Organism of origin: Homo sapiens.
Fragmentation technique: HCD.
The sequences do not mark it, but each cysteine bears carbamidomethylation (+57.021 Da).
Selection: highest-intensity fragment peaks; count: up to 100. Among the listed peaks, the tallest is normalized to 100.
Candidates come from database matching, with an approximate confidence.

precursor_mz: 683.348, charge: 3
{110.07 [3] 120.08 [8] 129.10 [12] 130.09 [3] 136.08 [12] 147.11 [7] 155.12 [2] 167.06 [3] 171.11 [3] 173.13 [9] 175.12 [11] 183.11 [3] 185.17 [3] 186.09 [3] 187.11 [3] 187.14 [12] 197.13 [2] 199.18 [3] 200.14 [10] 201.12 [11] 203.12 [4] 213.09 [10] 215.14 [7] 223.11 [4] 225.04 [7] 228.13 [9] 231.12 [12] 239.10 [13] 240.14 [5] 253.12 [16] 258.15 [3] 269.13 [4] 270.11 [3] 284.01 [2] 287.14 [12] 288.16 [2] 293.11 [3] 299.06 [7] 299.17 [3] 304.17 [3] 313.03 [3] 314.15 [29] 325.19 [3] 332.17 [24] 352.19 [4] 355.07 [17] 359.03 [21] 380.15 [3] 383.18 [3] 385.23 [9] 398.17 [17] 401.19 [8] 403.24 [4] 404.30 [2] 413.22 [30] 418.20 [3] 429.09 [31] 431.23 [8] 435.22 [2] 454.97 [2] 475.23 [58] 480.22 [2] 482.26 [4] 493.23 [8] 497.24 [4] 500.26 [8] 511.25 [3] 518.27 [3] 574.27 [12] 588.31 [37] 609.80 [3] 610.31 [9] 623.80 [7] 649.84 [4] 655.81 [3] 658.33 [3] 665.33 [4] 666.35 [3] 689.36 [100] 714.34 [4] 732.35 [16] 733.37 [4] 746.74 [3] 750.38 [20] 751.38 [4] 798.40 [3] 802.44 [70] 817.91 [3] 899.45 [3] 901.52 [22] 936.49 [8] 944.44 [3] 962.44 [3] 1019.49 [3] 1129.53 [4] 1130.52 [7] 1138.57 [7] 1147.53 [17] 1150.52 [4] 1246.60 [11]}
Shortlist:
#1 EKSYELPDGQVITIGNER 0.99
Monoisotopic mass: 2047.0222 Da
Peak labels: 136.08 [Imm-Y]; 171.11 [IG internal]; 175.12 [y1]; 186.09 [GQ internal]; 187.14 [IT-CO internal]; 197.13 [IT-H2O internal]; 200.14 [QV-CO internal]; 213.09 [PD internal]; 215.14 [IT internal]; 228.13 [QV internal]; 240.14 [b2-H2O]; 258.15 [b2]; 270.11 [PDG internal]; 287.14 [y2-NH3]; 293.11 [YE internal]; 304.17 [y2]; 380.15 [SYE internal]; 398.17 [PDGQ internal]; 418.20 [y3]; 475.23 [y4]; 493.23 [SYEL internal]; 497.24 [PDGQV internal]; 574.27 [b10++]; 588.31 [y5]; 623.80 [b11++]; 649.84 [y12++]; 689.36 [y6]; 732.35 [b6-H2O]; 802.44 [y7]; 901.52 [y8]; 944.44 [b8-H2O]; 962.44 [b8]; 1129.53 [b10-H2O]; 1147.53 [b10]; 1246.60 [b11]